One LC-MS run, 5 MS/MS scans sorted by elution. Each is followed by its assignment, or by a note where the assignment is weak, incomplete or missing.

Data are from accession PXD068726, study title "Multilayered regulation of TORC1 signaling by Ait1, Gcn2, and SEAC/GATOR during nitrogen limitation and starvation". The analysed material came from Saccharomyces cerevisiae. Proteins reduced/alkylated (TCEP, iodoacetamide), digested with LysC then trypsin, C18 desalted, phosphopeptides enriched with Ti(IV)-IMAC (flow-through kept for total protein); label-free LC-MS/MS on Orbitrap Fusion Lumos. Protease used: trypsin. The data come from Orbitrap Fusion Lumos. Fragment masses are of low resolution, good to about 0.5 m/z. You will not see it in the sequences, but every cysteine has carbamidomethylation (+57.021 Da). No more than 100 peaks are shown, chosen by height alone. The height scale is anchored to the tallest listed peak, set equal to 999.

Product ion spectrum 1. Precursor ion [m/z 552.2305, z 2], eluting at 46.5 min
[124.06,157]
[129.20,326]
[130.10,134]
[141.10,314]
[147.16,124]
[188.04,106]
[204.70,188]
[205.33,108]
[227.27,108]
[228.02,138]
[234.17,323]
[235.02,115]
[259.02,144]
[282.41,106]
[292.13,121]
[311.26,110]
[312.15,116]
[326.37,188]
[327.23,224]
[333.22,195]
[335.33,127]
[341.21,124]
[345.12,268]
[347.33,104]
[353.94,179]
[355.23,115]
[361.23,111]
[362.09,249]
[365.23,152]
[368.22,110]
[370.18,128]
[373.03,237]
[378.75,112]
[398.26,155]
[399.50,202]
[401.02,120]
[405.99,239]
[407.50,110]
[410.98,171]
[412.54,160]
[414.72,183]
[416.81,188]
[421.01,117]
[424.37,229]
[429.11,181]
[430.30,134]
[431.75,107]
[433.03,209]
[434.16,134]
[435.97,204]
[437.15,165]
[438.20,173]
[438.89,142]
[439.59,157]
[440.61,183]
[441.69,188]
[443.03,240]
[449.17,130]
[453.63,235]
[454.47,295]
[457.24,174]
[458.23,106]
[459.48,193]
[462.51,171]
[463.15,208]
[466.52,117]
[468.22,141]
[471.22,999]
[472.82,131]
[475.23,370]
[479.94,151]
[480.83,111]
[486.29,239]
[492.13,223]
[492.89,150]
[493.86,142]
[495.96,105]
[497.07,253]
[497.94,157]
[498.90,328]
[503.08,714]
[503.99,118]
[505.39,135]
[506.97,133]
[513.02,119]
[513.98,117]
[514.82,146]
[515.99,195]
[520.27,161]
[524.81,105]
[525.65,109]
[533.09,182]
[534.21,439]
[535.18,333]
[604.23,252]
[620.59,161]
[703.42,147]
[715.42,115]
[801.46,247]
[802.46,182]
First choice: GM(+15.99)S(+79.97)QEIQSK, 95%
Error: +8.9 ppm
Explained intensity: 12%
From protein: Protein PET10 (PET10, P36139)
Observed mass: 1102.446 Da
Fragment matches: 147.16: y1; 234.17: y2; 353.94: b3-H2O; 362.09: y3; 475.23: y4; 503.08: p-H3PO4++; 604.23: y5

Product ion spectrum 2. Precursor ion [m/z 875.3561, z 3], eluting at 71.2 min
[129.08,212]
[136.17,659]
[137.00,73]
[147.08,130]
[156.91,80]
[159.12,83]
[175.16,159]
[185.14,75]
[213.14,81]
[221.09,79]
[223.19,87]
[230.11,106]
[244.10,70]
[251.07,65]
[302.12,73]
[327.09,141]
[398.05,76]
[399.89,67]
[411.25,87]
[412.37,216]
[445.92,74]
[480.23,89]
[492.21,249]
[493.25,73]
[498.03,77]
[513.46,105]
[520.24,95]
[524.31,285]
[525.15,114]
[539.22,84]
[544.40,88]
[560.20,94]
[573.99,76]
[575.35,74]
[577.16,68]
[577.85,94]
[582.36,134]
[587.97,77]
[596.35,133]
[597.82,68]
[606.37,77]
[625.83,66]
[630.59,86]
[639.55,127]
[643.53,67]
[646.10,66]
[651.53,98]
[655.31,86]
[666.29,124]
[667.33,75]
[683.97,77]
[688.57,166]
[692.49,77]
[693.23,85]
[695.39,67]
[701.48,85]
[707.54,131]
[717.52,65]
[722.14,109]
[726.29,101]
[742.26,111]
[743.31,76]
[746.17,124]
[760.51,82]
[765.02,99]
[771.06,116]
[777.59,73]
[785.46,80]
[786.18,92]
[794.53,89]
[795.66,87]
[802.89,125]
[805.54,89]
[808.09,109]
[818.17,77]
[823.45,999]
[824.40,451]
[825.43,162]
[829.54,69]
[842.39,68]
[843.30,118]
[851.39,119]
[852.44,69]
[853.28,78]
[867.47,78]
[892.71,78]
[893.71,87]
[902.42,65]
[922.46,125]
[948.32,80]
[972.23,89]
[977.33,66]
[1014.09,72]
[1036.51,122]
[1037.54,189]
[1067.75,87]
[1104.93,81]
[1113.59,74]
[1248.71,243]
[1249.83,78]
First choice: DADS(+79.97)HSDNDHDSPDNVPSDVHLR, 45%; alternatively DADSHS(+79.97)DNDHDSPDNVPSDVHLR, 30%; alternatively DADSHSDNDHDS(+79.97)PDNVPSDVHLR, 20%
The peaks do not settle the modification site.
From protein: PAB1-binding protein 2 (PBP2, P38151)
Observed mass: 2623.046 Da
Fragment matches for the leading candidate: 159.12: a2; 175.16: y1; 213.14: y3++; 302.12: b3; 492.21: b13+++; 524.31: y4; 525.15: y4 iso1; 596.35: b11-H3PO4++; 688.57: b13-H3PO4++ or b12++; 693.23: b6; 726.29: y6 or y13++; 794.53: y14++; 802.89: b15-H3PO4++; 805.54: y7-H2O; 823.45: y7; 824.40: y7 iso1; 922.46: y8; 1036.51: y9; 1248.71: y11; 1249.83: y11 iso1

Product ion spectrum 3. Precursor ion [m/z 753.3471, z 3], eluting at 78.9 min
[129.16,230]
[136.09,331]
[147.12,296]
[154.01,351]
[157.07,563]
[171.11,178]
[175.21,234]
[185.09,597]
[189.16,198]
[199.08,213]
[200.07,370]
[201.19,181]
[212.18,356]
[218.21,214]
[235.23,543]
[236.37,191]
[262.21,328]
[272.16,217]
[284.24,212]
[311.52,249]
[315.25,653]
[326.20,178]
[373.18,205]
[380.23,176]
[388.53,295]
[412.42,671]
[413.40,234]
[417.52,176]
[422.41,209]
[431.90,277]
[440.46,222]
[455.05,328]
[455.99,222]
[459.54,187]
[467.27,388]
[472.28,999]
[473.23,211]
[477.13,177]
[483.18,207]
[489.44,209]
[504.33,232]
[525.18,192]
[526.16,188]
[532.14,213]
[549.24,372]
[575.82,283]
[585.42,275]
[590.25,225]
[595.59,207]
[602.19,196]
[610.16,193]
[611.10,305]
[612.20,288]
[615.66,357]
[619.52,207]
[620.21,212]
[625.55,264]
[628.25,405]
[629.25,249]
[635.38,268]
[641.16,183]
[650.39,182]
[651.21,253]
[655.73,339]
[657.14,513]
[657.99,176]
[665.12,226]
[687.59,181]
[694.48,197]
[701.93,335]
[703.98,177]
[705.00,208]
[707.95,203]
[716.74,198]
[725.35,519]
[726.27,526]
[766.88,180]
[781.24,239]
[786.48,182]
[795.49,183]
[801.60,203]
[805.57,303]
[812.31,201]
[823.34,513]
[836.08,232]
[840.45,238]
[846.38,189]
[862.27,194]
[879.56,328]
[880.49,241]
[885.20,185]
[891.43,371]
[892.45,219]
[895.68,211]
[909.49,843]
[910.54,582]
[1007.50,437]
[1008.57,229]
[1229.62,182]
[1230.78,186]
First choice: TSPSPTGPNPNNSPSPSS(+79.97)PISR, 85%; alternatively TSPSPTGPNPNNSPSPS(+79.97)SPISR, 10%
The peaks do not settle the modification site.
Error: +8.1 ppm
Explained intensity: 29%
From protein: COPII coat assembly protein SEC16 (SEC16, P48415)
Observed mass: 2257.019 Da
Fragment matches for the leading candidate: 157.07: y1-H2O; 171.11: b2-H2O; 175.21: y1; 189.16: b2; 262.21: y2; 373.18: b4; 412.42: y7++; 472.28: y4; 473.23: y4 iso1; 504.33: y9++; 628.25: b7; 725.35: b8 or y7-H3PO4; 726.27: y6; 766.88: b16++ or y15-H3PO4++; 795.49: y16-H3PO4++; 823.34: y7; 909.49: y9-H3PO4; 910.54: y9-H3PO4 iso1; 1007.50: y9; 1008.57: y9 iso1

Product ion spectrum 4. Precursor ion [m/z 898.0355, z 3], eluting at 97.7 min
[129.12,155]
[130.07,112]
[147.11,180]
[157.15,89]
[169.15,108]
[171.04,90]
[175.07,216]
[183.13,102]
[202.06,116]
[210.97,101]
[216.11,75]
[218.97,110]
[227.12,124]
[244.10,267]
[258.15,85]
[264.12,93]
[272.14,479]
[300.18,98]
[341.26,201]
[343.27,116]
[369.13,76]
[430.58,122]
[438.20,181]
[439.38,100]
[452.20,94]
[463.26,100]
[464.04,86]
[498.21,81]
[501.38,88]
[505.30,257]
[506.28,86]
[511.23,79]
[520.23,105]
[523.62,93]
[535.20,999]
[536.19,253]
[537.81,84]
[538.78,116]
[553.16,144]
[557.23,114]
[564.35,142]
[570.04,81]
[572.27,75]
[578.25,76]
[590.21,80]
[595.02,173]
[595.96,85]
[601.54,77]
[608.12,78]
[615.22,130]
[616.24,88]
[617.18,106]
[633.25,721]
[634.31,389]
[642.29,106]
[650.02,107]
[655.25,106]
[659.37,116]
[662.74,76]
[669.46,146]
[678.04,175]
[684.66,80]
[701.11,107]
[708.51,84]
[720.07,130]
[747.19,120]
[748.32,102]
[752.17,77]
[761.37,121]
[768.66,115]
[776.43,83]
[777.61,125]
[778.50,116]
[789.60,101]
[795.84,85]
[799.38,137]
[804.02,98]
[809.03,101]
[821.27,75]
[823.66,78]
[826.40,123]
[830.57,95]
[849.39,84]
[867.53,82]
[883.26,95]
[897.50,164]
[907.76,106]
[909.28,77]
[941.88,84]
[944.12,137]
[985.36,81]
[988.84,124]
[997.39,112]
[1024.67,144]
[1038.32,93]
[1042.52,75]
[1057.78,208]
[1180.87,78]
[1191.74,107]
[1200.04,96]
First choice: SSSSTSLNSHS(+79.97)PLMTAM(+15.99)EDPPS(+79.97)PR, 55%; alternatively SSSSTSLNSHSPLMT(+79.97)AM(+15.99)EDPPS(+79.97)PR, 30%
The peaks do not settle the modification site.
From protein: Protein SDS24 (SDS24, P38314)
Observed mass: 2691.085 Da
Fragment matches for the leading candidate: 175.07: y1 or b2; 244.10: b3-H2O; 272.14: y2; 341.26: y3-H3PO4; 438.20: y4-H3PO4; 535.20: y5-H3PO4; 536.19: y4; 633.25: y5; 634.31: y5 iso1; 748.32: y6; 799.38: b15++; 997.39: y9-H3PO4

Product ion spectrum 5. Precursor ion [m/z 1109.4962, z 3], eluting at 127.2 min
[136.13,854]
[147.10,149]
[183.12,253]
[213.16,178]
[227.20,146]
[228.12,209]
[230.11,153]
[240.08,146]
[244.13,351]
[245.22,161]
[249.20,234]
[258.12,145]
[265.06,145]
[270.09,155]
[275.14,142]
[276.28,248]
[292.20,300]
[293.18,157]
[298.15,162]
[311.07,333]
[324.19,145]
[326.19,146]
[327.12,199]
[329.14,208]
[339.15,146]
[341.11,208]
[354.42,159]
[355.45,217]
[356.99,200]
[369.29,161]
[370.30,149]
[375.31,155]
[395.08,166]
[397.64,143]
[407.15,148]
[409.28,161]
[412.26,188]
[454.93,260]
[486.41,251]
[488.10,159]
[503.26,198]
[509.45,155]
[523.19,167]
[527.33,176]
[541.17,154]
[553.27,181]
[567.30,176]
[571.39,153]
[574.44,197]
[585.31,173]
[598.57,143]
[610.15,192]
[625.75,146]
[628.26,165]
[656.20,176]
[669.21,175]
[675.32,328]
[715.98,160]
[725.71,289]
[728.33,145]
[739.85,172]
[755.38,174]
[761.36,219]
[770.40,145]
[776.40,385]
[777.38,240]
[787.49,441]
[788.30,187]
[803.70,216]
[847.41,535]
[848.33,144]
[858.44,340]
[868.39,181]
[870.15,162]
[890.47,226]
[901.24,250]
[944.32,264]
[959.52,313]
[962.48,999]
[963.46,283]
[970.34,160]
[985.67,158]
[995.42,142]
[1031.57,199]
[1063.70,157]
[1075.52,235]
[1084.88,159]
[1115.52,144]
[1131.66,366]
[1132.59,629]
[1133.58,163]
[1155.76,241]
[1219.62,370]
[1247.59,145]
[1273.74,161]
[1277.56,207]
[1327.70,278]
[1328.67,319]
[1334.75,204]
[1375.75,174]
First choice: IY(+79.97)TEASRS(+79.97)LYEYQLDDSGIDATTAQVTR, 30%; alternatively IY(+79.97)T(+79.97)EASRSLYEYQLDDSGIDATTAQVTR, 20%; alternatively IY(+79.97)TEAS(+79.97)RSLYEYQLDDSGIDATTAQVTR, 15%; alternatively IYT(+79.97)EASRS(+79.97)LYEYQLDDSGIDATTAQVTR, 10%
The peaks do not settle the modification site.
Observed mass: 3325.467 Da
Fragment matches for the leading candidate: 136.13: imm Y; 258.12: y2-H2O; 276.28: y2; 329.14: a2; 375.31: y3; 503.26: y4; 574.44: y5; 675.32: y6; 776.40: y7; 777.38: y7 iso1; 847.41: y8; 848.33: y8 iso1; 890.47: b14-H3PO4++ or y23+++; 962.48: y9; 963.46: y9 iso1; 970.34: b8-H3PO4; 1075.52: y10; 1115.52: y11-NH3; 1132.59: y11; 1133.58: y11 iso1; 1219.62: y12; 1277.56: b22-H3PO4++